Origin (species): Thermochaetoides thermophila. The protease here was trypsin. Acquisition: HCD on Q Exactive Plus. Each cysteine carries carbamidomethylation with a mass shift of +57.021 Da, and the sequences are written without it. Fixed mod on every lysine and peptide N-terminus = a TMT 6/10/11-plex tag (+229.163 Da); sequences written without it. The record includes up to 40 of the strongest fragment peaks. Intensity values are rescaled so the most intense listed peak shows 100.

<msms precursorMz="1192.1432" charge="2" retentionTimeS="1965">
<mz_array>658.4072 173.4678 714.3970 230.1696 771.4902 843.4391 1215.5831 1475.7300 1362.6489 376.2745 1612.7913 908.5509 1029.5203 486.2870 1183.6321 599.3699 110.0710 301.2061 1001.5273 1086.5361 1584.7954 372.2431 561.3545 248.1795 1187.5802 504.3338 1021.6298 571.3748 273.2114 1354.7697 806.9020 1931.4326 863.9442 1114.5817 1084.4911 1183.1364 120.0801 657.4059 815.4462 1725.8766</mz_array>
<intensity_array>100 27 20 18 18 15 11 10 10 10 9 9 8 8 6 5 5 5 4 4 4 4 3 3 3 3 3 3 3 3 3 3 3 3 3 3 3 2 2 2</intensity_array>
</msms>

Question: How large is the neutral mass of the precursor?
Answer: 2382.272 Da, i.e. (m/z − 1.00728) × 2.

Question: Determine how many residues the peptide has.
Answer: Number of residues: 17.

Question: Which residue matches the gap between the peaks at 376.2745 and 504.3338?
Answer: The residue mass of glutamine (Q) is 128.0586, which matches the gap of 128.0593.

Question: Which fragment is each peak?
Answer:
H immonium	110.0710
F immonium	120.0801
intact tag	230.1696
a1	273.2114
b1	301.2061
b2	372.2431
y1	376.2745
b3	486.2870
y2	504.3338
y3	561.3545
a4	571.3748
b4	599.3699
y4	658.4072
b5	714.3970
y5	771.4902
b12^2	806.9020
a6	815.4462
b6	843.4391
y6	908.5509
a7	1001.5273
y7	1021.6298
b7	1029.5203
b8	1086.5361
precursor-H2O^2	1183.1364
precursor-NH3^2	1183.6321
a9	1187.5802
b9	1215.5831
y10	1354.7697
b10	1362.6489
b11	1475.7300
a12	1584.7954
b12	1612.7913
b13	1725.8766

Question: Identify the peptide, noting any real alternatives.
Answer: AANLDEWGEFLHLPGQK (confidence 0.99)

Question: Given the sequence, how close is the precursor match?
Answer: Theoretical m/z 1192.1442; mass error -0.8 ppm.

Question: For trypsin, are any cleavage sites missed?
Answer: Missed cleavages: none.

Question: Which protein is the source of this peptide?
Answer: Vacuolar protein sorting-associated protein 1 (CTHT_0061810, G0SFF0, Chaetomium thermophilum), residues 108 to 124.